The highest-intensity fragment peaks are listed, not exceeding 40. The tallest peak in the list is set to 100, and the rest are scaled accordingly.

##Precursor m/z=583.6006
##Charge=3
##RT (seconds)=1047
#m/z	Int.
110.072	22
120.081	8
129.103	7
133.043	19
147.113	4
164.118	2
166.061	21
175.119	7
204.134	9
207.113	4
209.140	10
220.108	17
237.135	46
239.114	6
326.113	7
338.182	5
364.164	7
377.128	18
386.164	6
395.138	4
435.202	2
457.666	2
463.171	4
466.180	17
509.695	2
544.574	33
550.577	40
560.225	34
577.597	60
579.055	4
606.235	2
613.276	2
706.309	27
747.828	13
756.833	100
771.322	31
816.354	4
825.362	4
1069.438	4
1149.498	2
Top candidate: VHTGERPFEC[+57.0215]TAC[+57.0215]GK
ID confidence: 0.99
Alternative assignments: n/a
Mods: carbamidomethylation on C10 and carbamidomethylation on C13
Formula: C72H113N23O24S2
Theoretical neutral mass: 1747.7770 Da
Cleavages seen: 9 of 14
Source protein: Zinc finger protein 776 (ZNF776, Q68DI1)
Protein's organism: Homo sapiens
Precursor neutral mass: 1747.780 Da
Stretches of unproven order: G4-E5, P7-T11
Assigned peaks: y1 (147.113), y2 (204.134), y3 (364.164), y4 (435.202), y9 (1069.438), y10²⁺ (613.276), y12²⁺ (706.309), y13²⁺ (756.833), y14²⁺ (825.362), y14³⁺ (550.577), b2 (237.135), b3 (338.182), y1-H2O (129.103), y13-H2O²⁺ (747.828), y14-H2O²⁺ (816.354), a2 (209.140), prec-H2O³⁺ (577.597), internal-HT (239.114), imm. H (110.072), imm. F (120.081), imm. C(cam) (133.043)

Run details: Sample organism: Homo sapiens. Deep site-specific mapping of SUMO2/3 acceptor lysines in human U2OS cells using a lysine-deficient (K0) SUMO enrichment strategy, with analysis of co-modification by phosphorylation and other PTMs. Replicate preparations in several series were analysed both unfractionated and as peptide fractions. Experimental condition: strain: U2OS; material: cells; method: Q Exactive HF; fraction: F3. Enzymatic digestion was performed using trypsin. Ion dissociation was performed by HCD.